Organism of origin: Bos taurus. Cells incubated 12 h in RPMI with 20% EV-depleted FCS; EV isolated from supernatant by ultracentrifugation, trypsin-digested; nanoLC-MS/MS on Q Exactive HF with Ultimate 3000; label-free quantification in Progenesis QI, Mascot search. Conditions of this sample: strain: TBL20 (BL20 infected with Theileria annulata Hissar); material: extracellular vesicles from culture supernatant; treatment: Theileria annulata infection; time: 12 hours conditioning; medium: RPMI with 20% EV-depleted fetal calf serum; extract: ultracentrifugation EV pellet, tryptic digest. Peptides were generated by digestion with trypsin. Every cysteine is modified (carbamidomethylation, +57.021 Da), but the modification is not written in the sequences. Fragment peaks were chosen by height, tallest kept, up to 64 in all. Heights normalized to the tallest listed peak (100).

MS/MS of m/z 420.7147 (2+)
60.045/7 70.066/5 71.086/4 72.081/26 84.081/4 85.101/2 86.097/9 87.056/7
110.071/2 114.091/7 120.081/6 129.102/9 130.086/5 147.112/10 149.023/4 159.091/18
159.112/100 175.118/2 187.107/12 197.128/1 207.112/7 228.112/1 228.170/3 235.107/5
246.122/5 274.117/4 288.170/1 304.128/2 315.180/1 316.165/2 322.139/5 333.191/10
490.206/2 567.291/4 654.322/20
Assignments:
  147.112 y1
  333.191 y2
  567.291 y4
  654.322 y5
  187.107 b2
  129.102 y1-H2O
  130.086 y1-NH3
  315.180 y2-H2O
  316.165 y2-NH3
  60.045 a1
  159.112 a2
  207.112 int(SF-CO)
  235.107 int(SF)
  246.122 int(SW-CO)
  274.117 int(SW)
  304.128 int(SFS-H2O)
  322.139 int(SFS)
  72.081 immonium V
  84.081 immonium K-NH3
  120.081 immonium F
  159.091 immonium W
Likeliest peptide: SVSFSWK
Confidence: 95%
Modified residues: none | Molecular formula: C40H57N9O11 | Calculated monoisotopic mass: 839.4178 Da | Matched intensity: 84% | Measured neutral mass: 839.415 Da